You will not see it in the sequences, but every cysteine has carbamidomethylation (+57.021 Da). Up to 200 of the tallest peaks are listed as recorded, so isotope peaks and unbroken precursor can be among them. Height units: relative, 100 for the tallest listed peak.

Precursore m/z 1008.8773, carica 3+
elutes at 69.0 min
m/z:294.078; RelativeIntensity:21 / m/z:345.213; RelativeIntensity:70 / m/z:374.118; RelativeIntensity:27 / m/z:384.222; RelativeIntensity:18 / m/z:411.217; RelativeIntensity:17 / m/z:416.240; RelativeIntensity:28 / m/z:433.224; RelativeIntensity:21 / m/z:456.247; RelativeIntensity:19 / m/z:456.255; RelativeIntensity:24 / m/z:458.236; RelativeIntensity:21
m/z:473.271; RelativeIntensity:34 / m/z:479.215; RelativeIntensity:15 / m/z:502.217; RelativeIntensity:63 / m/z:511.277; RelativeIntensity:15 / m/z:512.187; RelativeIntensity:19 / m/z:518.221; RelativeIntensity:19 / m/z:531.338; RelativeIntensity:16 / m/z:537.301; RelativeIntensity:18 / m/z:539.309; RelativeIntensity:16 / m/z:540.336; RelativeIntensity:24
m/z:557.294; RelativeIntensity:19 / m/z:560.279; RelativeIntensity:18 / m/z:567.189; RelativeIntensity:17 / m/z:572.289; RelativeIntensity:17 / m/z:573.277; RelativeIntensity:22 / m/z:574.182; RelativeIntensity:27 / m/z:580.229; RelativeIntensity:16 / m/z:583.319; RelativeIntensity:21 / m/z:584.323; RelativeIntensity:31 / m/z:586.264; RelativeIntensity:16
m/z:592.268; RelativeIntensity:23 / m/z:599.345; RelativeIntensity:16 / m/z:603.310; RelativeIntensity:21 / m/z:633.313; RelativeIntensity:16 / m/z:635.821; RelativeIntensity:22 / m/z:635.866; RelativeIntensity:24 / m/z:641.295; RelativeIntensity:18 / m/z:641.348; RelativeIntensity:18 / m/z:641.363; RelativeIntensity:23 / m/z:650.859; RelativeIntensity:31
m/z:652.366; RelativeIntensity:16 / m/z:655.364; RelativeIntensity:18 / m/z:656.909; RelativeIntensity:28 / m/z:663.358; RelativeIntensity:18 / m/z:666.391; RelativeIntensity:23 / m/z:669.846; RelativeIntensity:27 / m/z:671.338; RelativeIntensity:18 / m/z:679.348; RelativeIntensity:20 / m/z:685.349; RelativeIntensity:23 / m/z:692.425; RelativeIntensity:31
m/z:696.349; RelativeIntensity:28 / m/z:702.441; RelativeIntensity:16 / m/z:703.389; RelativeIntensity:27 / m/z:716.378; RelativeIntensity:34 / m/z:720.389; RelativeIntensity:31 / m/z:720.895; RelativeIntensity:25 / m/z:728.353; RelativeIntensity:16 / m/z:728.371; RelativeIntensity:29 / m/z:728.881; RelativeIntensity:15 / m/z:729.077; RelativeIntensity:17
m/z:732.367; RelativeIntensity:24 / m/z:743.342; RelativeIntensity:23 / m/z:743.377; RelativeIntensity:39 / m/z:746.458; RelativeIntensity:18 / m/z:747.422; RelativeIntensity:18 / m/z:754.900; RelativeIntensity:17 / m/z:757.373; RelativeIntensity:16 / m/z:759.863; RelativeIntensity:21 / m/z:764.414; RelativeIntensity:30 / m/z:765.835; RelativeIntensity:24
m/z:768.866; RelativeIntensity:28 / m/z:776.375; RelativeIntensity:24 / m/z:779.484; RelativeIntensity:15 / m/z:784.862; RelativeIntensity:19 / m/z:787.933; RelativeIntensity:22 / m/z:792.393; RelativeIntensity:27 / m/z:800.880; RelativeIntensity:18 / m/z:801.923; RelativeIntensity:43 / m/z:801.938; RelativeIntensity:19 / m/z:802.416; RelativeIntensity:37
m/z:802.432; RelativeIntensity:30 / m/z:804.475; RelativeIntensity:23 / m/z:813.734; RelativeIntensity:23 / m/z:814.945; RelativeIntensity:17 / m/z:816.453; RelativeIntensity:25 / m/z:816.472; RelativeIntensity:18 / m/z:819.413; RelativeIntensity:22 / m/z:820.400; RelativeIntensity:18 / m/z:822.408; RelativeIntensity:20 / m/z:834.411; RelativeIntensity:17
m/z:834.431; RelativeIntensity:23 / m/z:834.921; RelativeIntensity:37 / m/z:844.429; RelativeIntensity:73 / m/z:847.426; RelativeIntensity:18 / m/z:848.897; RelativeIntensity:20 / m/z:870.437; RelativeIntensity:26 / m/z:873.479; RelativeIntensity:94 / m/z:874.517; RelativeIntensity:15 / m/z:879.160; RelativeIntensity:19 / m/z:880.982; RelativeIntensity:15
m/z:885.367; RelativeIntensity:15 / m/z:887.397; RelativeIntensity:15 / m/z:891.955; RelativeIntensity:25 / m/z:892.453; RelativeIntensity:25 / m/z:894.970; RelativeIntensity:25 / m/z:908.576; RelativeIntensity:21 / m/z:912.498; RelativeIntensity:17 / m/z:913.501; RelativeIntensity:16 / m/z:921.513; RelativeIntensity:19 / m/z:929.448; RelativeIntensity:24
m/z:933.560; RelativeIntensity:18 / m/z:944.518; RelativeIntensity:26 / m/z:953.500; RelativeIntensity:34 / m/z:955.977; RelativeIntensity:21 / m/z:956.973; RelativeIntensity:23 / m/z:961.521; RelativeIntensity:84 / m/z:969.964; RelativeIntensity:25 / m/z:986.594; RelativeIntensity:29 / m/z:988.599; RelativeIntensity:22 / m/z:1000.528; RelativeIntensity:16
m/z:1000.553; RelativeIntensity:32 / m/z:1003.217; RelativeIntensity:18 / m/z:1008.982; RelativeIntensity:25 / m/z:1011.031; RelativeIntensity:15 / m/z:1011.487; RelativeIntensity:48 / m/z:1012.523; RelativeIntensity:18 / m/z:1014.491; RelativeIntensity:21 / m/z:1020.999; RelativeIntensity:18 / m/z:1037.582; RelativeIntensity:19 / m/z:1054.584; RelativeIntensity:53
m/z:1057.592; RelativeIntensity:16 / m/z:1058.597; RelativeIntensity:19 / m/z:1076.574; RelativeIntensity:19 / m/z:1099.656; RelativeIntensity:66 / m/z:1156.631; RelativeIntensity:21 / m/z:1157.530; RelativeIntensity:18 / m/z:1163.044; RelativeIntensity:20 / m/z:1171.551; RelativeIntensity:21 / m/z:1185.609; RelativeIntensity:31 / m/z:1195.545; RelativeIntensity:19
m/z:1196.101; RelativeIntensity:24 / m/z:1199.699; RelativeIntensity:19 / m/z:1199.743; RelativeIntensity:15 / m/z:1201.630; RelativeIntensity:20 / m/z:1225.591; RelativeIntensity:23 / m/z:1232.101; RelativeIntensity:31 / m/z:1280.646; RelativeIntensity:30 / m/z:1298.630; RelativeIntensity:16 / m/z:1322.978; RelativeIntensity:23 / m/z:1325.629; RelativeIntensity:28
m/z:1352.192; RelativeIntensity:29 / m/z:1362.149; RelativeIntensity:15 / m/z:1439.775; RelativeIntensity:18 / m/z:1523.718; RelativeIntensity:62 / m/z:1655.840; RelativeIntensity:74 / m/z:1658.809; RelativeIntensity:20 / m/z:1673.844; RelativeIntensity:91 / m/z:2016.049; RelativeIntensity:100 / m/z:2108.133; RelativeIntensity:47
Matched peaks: 345.213 is y3, 473.271 is y4, 816.453 is y7, 873.479 is y8, 1099.656 is y10, 716.378 is b8, 844.429 is b9, 1054.584 is b11, 1185.609 is b12, 456.247 is y4-NH3
Possible sequences: {"LAGGGNFVQPLMADNNGGLVLLGMVIQPTK": "highly likely, 90%"}
Mods: none; Molecular formula: C134H222N36O39S2; Mass error: +5.4 ppm; Matched intensity: 12%; From protein: G-D-S-L family lipolytic protein (D1632_02815, A0A3M7LH98); Taxon: Chryseobacterium nematophagum; Order taken from the database: L1-V8, P10-L11, A13-V20, M24-I26, P28-K30

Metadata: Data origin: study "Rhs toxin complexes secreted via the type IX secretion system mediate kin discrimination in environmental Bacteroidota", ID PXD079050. The sample is from Chryseobacterium nematophagum. Sample conditions: material: culture supernatant (secreted proteins); time: overnight culture; extract: TCA precipitation. Proteins were subjected to digestion with trypsin. Tandem mass spectra were obtained on timsTOF HT.